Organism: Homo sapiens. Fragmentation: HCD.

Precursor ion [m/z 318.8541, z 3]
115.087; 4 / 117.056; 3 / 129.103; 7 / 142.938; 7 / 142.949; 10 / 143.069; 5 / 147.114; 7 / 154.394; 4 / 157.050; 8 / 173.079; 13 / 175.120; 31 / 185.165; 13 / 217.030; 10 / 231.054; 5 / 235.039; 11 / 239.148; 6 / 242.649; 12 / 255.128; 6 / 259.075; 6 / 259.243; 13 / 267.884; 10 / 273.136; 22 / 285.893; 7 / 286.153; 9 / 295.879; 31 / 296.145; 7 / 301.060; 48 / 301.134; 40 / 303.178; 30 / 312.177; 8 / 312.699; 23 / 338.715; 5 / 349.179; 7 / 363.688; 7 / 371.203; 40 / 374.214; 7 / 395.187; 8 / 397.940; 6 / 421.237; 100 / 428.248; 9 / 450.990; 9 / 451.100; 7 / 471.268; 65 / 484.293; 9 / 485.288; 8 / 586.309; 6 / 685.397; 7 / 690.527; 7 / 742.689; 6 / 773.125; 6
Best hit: LVRDPAQR - 99%
Chemical formula: C40H71N15O12; Calculated mass: 953.5407 Da; Explained intensity: 43%; Bonds covered: 5 of 7; From protein: Serine/threonine-protein kinase PAK 4 (PAK4, O96013); Position in protein: 553-560; Species: Homo sapiens; Precursor neutral mass: 953.540 Da
Fragment annotation: 175.120 (y1), 185.165 (a2), 242.649 (b4(2+)), 286.153 (y2-NH3), 303.178 (y2), 371.203 (VRD internal), 374.214 (y3), 421.237 (y7(2+)), 471.268 (y4), 484.293 (b4)